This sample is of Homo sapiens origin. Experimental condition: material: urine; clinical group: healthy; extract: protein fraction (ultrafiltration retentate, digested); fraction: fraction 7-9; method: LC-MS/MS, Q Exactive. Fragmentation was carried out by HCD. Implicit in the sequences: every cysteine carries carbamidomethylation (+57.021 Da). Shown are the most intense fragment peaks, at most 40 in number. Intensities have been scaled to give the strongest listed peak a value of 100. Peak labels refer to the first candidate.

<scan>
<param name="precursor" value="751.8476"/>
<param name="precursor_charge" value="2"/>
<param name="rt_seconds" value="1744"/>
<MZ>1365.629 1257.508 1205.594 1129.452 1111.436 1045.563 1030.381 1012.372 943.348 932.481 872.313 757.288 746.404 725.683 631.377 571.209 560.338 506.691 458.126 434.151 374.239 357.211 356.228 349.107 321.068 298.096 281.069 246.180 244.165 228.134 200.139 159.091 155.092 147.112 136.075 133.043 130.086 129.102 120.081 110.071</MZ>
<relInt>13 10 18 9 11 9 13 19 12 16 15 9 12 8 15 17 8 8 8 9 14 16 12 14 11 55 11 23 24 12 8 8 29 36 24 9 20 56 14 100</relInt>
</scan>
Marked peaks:
110.07,imm(H)
129.10,y_1-H2O
130.09,y_1-NH3
133.04,imm(C(cam))
147.11,y_1
159.09,imm(W)
200.14,internal VQ-CO
228.13,internal VQ
246.18,y_2
298.10,b_2
321.07,internal CC
356.23,y_3-H2O
357.21,y_3-NH3
374.24,y_3
434.15,internal CCL
458.13,b_3
506.69,b_8-H2O 2+
560.34,y_5
571.21,b_4
631.38,y_6
746.40,y_7
757.29,b_5
872.31,b_6
932.48,y_8
943.35,b_7
1012.37,b_8-H2O
1030.38,b_8
1045.56,y_9
1111.44,b_9-H2O
1129.45,b_9
1205.59,y_10
1257.51,b_10
1365.63,y_11
Shortlist:
1. HCCLWDASVQVK, confident, 99%
Theoretical neutral mass: 1501.6806 Da; Intensity explained: 83%; Cleavages seen: 11 of 11; Observed mass: 1501.681 Da; Order not fixed by the main ion series: none